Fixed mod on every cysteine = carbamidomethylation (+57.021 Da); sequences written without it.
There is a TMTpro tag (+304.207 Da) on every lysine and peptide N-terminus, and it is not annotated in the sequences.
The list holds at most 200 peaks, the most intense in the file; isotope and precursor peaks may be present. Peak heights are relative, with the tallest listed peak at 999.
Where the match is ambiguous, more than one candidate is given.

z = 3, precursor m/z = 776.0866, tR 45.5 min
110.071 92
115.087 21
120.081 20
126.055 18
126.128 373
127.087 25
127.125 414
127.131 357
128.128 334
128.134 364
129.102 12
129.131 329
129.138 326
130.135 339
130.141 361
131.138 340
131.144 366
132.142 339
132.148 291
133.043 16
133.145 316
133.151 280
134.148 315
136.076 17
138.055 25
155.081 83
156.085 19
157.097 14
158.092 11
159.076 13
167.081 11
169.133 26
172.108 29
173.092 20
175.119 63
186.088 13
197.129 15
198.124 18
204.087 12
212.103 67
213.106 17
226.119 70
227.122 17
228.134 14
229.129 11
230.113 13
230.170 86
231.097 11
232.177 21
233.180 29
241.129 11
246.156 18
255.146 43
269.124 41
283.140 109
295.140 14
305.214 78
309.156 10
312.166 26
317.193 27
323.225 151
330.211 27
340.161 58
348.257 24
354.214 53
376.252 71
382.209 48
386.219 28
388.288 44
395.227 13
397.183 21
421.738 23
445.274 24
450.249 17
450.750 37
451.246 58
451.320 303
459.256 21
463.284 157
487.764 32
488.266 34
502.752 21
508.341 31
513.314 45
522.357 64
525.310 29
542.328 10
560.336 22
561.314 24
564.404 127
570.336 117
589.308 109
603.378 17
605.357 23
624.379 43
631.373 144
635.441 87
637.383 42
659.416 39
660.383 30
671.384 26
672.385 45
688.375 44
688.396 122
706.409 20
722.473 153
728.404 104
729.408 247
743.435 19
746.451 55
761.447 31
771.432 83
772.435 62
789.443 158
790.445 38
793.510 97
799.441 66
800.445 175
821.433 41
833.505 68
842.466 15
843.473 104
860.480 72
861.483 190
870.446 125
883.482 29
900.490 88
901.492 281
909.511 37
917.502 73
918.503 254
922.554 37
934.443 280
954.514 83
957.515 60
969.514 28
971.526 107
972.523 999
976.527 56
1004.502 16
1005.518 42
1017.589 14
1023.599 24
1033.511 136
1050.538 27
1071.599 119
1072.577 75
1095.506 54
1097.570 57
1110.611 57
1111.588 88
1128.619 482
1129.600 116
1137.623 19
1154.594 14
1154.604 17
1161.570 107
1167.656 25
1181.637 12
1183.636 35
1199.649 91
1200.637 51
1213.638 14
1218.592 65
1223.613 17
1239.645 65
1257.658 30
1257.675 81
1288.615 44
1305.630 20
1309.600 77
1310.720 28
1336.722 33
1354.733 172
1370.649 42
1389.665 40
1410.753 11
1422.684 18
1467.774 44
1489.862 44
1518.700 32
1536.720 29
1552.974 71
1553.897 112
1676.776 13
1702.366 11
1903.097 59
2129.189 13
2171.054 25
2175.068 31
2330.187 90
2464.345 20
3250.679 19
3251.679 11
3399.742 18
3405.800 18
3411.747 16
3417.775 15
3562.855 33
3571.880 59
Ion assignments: reporter at 126.13; reporter at 127.13; reporter at 127.13; reporter at 128.13; reporter at 128.13; reporter at 129.13; reporter at 129.14; reporter at 130.14; reporter at 130.14; reporter at 131.14; reporter at 131.14; reporter at 132.14; reporter at 132.15; reporter at 133.15; reporter at 133.15; reporter at 134.15; y1-NH3+ at 158.09; y1+ at 175.12; int AGG at 186.09; int GGP at 212.10; int GGP iso1 at 213.11; int PAG at 226.12; int PAG iso1 at 227.12; int AGV at 228.13; y2-NH3+ at 229.13; int AGT at 230.11; y2+ at 246.16; int GGPG at 269.12; int AGGP at 283.14; intact tag at 305.21; y3+ at 317.19; a1+ at 348.26; b1+ at 376.25; int PGAGV at 382.21; b2-H2O+ at 445.27; y10++ at 450.75; b2+ at 463.28; y5+ at 513.31; b3-H2O+ at 542.33; b3+ at 560.34; y6+ at 570.34; a4+ at 603.38; b4+ at 631.37; y7+ at 671.38; b5+ at 688.40; y8+ at 728.40; a6+ at 761.45; b6-H2O+ at 771.43; b6-H2O+ iso1 at 772.44; b6+ at 789.44; b6+ iso1 at 790.45; y9+ at 799.44; b7-H2O+ at 842.47; b7+ at 860.48; y10+ at 900.49; b8+ at 917.50; y11+ at 971.53
Assignment: ASPAGTAGGPGAGVATAGTGPVAAR
Estimated confidence: secure
Formula: C92[13C]7H165N29[15N]2O33 | Monoisotopic mass: 2325.2362 Da | Intensity explained: 46% | Bond coverage: 18 of 24 | Measured neutral mass: 2325.238 Da

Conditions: The sample derives from Rattus norvegicus. Conditions of this sample: material: hippocampus; time: young adult (8 weeks old at start); tmt mix: ethanol gavage and water gavage rats; fraction: 22. Digestion protease: trypsin. Spectra were acquired on Q Exactive HF.